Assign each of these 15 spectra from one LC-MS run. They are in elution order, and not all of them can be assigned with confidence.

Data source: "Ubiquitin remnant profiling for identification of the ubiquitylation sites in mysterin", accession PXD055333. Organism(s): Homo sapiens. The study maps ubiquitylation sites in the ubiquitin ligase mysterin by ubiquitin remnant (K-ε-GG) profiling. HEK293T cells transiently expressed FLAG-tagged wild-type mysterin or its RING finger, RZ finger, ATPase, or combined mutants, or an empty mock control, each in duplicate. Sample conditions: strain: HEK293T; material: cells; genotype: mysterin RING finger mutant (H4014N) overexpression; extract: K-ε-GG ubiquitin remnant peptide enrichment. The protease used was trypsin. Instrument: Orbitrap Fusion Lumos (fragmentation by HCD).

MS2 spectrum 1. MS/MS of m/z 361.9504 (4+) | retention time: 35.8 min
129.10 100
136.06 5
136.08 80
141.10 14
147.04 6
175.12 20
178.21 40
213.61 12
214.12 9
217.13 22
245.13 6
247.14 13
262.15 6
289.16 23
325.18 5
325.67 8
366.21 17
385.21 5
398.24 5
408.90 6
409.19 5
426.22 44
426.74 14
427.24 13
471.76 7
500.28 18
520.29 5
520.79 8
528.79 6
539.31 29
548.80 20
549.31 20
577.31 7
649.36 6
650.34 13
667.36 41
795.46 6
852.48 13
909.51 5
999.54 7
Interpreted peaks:
* 136.08 = Y immonium
* 175.12 = y1
* 213.61 = y3++
* 217.13 = int(PF-CO)
* 245.13 = int(PF)
* 289.16 = y2
* 325.67 = y5-NH3++
* 385.21 = y8+++
* 409.19 = y3-NH3
* 426.22 = y3
* 528.79 = y7++
* 539.31 = y4
* 577.31 = y8++
* 650.34 = y5-NH3
* 667.36 = y5
* 909.51 = y6
Match: YKPFK[GG]QLHNR (leaning); YK[GG]PFKQLHNR (doubtful)
These differ only in where the modification sits.
Source protein: Poly [ADP-ribose] polymerase 1 (PARP1, P09874)

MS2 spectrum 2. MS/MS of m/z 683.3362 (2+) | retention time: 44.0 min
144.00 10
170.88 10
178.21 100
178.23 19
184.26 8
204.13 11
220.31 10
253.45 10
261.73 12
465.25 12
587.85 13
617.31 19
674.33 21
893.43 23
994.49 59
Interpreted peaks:
* 204.13 = y2
* 465.25 = y4
* 674.33 = parent-H2O++
* 893.43 = y8
* 994.49 = y9
Match: EK[GG]TGEEINFGK (fairly confident)
Calculated monoisotopic mass: 1364.6572 Da | Bond coverage: 4 of 10 | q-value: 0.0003 | Source protein: Double-strand break repair protein MRE11 (MRE11, P49959)

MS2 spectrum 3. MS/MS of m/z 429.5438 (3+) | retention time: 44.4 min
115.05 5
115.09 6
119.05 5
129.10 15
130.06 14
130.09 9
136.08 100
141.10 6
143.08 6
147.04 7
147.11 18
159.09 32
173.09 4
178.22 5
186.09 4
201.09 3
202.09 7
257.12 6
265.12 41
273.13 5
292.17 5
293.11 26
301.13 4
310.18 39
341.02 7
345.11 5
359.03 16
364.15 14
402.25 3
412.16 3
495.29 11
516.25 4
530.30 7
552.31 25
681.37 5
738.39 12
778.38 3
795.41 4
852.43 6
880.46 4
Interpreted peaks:
* 115.09 = int(AA-CO)
* 129.10 = y1-H2O
* 130.09 = y1-NH3
* 136.08 = Y immonium
* 143.08 = int(AA)
* 147.11 = y1
* 159.09 = W immonium
* 173.09 = int(EA-CO)
* 186.09 = int(AN)
* 201.09 = int(EA)
* 257.12 = int(AAN)
* 265.12 = a2
* 273.13 = int(NW-CO)
* 292.17 = y2-H2O
* 293.11 = b2
* 301.13 = int(NW)
* 310.18 = y2
* 364.15 = b3
* 552.31 = y3
* 738.39 = y4
* 852.43 = y5
Match: YEAANWK[GG]YK (confident)
Calculated monoisotopic mass: 1285.6091 Da | Bond coverage: 7 of 8 | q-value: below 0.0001 | Source protein: Proteasome subunit alpha type-6 (PSMA6, P60900)

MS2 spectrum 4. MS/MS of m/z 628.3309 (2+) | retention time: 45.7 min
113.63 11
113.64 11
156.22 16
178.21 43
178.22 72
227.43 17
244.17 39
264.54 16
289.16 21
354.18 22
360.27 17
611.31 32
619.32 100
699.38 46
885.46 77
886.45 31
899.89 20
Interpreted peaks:
* 289.16 = y2
* 354.18 = b2-NH3
* 611.31 = b4-NH3
* 619.32 = parent-H2O++
* 699.38 = y6
* 885.46 = y7
Match: QK[GG]WAPLENR (fairly confident)
Calculated monoisotopic mass: 1254.6469 Da | Bond coverage: 3 of 8 | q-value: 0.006 | Source protein: Integrator complex assembly factor WDR73 (WDR73, Q6P4I2)

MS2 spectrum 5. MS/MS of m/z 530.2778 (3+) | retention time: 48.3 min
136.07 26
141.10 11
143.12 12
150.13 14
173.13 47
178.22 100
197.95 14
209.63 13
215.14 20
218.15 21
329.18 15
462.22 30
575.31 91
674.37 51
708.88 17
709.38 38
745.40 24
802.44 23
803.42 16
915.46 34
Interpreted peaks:
* 218.15 = y2
* 329.18 = y3-H2O
* 462.22 = y4
* 575.31 = y5
* 674.37 = y6
* 745.40 = y7
* 802.44 = y8
* 915.46 = b9
Match: VSK[GG]TGAEGAVLDEAK (fairly confident)
Calculated monoisotopic mass: 1587.8104 Da | Bond coverage: 6 of 14 | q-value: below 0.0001

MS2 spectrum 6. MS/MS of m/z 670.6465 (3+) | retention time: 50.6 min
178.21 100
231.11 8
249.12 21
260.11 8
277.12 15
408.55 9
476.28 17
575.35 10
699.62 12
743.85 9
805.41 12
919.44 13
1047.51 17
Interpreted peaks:
* 231.11 = int(VM)
* 249.12 = a2
* 260.11 = int(MQ)
* 277.12 = b2
* 476.28 = y3
* 575.35 = y4
* 743.85 = y12-NH3++
* 805.41 = y6
* 919.44 = y7
* 1047.51 = y8
Match: EFVMQEAQQNDDVSK[GG]K (fairly confident)
Calculated monoisotopic mass: 2008.9160 Da | Bond coverage: 6 of 15 | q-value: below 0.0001 | Source protein: Serine/threonine-protein phosphatase 4 regulatory subunit 3A (PPP4R3A, Q6IN85)

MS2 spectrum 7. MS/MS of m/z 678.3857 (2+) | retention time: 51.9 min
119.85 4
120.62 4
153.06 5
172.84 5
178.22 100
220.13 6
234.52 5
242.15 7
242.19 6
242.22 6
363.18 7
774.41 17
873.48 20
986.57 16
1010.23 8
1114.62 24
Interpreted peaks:
* 242.15 = b2
* 774.41 = y5
* 873.48 = y6
* 986.57 = y7
* 1114.62 = y8
Match: LQQLVEK[GG]IDR (fairly confident)
Calculated monoisotopic mass: 1354.7569 Da | Bond coverage: 4 of 9 | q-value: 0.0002 | Source protein: Sal-like protein 2 (SALL2, Q9Y467)

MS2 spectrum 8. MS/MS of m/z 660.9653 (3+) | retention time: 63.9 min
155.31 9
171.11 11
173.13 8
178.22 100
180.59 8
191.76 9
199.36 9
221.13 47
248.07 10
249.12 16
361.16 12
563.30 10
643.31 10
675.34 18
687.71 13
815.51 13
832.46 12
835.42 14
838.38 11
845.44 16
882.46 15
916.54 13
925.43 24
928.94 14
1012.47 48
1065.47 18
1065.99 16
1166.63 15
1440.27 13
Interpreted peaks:
* 221.13 = a2
* 249.12 = b2
* 361.16 = int(C[Carbamidomethyl]SL)
* 675.34 = y4
* 925.43 = y6
* 1012.47 = y7
Match: TFC[Carbamidomethyl]SLSC[Carbamidomethyl]LSSYEEK[GG]R (fairly confident)
Calculated monoisotopic mass: 1979.8717 Da | Bond coverage: 4 of 14 | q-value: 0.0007 | Source protein: Zinc finger MYM-type protein 1 (ZMYM1, Q5SVZ6)

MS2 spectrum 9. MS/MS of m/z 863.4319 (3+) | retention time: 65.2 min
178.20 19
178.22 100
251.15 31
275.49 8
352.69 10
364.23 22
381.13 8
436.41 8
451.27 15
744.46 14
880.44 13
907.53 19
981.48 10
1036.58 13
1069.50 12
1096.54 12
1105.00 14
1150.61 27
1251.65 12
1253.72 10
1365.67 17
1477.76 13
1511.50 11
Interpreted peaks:
* 251.15 = b2
* 364.23 = b3
* 451.27 = b4
* 744.46 = y5
* 880.44 = b8
* 907.53 = y6
* 981.48 = b9
* 1036.58 = y7
* 1069.50 = y17++
* 1150.61 = y8
* 1251.65 = y9
Match: LHISPSNMTNQNTNEYLEK[GG]IK (confident)
Calculated monoisotopic mass: 2587.2700 Da | Bond coverage: 10 of 20 | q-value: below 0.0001 | Source protein: Histone deacetylase 1 (HDAC1, Q13547)

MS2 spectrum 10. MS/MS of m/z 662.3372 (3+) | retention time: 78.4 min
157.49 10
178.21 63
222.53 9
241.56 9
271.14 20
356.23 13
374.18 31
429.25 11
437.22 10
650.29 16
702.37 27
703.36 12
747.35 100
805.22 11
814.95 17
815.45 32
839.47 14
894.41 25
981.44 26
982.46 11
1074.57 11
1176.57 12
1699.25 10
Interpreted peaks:
* 356.23 = b2
* 374.18 = y6++
* 429.25 = b7++
* 650.29 = y5
* 747.35 = y6
* 839.47 = b7-H2O
* 894.41 = y7
* 981.44 = y8
* 1074.57 = b9-NH3
Match: K[GG]LPVGFTFSFPC[Carbamidomethyl]QQSK (fairly confident)
Calculated monoisotopic mass: 1983.9877 Da | Bond coverage: 6 of 15 | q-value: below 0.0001 | Source protein: Hexokinase-1 (HK1, P19367)

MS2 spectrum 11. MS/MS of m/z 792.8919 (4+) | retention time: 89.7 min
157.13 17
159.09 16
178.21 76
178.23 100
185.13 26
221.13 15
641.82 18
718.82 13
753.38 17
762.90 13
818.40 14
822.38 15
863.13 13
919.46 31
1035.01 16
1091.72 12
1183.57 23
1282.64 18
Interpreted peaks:
* 157.13 = a2
* 159.09 = W immonium
* 185.13 = b2
* 641.82 = y10++
* 753.38 = y12-H2O++
* 919.46 = y14++
* 1183.57 = y9
* 1282.64 = y10
Match: LALSSVDASEQTEWQQLVDDAK[GG]ENLHK (tentative)

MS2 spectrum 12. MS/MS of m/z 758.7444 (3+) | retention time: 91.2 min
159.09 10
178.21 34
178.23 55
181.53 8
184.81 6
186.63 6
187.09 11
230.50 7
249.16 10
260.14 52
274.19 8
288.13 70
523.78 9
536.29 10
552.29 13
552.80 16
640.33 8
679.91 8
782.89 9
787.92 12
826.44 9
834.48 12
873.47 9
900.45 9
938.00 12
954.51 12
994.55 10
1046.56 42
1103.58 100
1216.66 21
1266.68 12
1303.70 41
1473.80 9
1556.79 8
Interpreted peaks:
* 159.09 = W immonium
* 260.14 = a2
* 288.13 = b2
* 523.78 = y8++
* 552.29 = y9++
* 552.80 = y9++ M+1
* 787.92 = y14++
* 834.48 = y6
* 1046.56 = y8
* 1103.58 = y9
* 1216.66 = y10
* 1303.70 = y11
* 1473.80 = y13
Match: TWIEGLTGLSIGPDFQK[GG]GLK (leaning); TWIEGLTGLSIGPDFQKGLK[GG] (doubtful)
These differ only in where the modification sits.
Source protein: Calponin-2 (CNN2, Q99439)

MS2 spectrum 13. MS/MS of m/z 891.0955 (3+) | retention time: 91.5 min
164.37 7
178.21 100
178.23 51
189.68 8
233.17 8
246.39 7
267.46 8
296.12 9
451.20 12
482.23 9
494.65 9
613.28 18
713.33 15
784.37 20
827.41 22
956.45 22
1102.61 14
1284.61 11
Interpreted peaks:
* 451.20 = y3
* 613.28 = int(PESLAD)
* 713.33 = y5
* 784.37 = y6
* 827.41 = b6
* 956.45 = y8
Match: EK[GG]QPMVPESLADYITAAYVEM[Oxidation]R (tentative)

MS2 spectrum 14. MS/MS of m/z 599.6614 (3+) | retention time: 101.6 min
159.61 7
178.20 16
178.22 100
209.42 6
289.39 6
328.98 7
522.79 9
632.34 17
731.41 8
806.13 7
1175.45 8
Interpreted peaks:
* 522.79 = y8++
* 632.34 = y5
* 731.41 = y6
Match: [Gln->pyro-Glu]-QLMGQVLAK[GG]VTENLR (tentative)

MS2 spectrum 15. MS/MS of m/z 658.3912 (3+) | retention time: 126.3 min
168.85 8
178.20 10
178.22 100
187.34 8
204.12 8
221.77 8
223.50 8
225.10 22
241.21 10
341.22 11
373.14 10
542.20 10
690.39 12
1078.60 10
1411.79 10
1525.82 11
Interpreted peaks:
* 341.22 = b4
* 690.39 = y6
* 1078.60 = y10
Match: VGLAVVGSVLGAFLTFPGLR (tentative)